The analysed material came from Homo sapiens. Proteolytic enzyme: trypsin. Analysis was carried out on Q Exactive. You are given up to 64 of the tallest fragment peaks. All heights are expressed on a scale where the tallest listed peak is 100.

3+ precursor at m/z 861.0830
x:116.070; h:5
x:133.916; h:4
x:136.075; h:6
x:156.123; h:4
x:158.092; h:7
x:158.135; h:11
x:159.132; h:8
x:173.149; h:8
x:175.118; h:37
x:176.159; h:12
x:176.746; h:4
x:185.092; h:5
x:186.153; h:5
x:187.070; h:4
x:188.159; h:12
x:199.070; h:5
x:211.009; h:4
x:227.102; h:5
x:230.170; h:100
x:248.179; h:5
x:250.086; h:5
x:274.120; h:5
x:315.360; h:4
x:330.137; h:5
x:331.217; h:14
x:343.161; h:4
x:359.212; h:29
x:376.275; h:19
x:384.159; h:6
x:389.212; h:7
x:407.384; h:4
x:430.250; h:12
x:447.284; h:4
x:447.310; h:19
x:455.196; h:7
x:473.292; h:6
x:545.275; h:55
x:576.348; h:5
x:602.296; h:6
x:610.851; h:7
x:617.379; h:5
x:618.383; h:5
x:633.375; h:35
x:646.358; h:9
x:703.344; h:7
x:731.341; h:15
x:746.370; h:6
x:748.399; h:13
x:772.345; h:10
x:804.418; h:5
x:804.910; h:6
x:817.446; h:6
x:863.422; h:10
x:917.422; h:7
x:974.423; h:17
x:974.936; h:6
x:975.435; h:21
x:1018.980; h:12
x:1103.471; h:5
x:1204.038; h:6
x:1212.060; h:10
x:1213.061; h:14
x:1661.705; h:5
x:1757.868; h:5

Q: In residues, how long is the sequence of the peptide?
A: The peptide has 17 residues.

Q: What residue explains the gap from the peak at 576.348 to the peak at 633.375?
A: The difference is 57.027, which corresponds to glycine (G), residue mass 57.021.

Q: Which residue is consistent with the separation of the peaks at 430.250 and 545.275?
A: Observed difference: 115.025. Matching residue: aspartate (D). Residue mass: 115.027.

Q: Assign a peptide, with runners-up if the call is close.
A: (tmt)-EADGEQDEEEK(tmt)DDGEAK(tmt) (very high, 99%)

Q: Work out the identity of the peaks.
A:
  230.17 tag ion
  545.28 b_3
  633.38 y_4
  359.21 b_1
  376.28 y_1
  447.31 y_2
  974.42 b_7
  731.34 b_5
  331.22 a_1
  748.40 y_5
  1018.98 y_14++
  430.25 b_2
  863.42 y_6
  703.34 a_5
  917.42 b_12++
  610.85 y_7++
  473.29 int K(tmt)D
  602.30 b_4
  974.94 b_13++
  804.42 y_10++
  576.35 y_3
  1103.47 b_8
  187.07 int AD

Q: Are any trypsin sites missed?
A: Missed cleavages: 1; C-terminal to K11.

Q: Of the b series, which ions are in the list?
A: b1, b2, b3, b4, b5, b7, b8, b12 and b13.

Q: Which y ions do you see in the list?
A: y1, y2, y3, y4, y5, y6, y7, y10 and y14.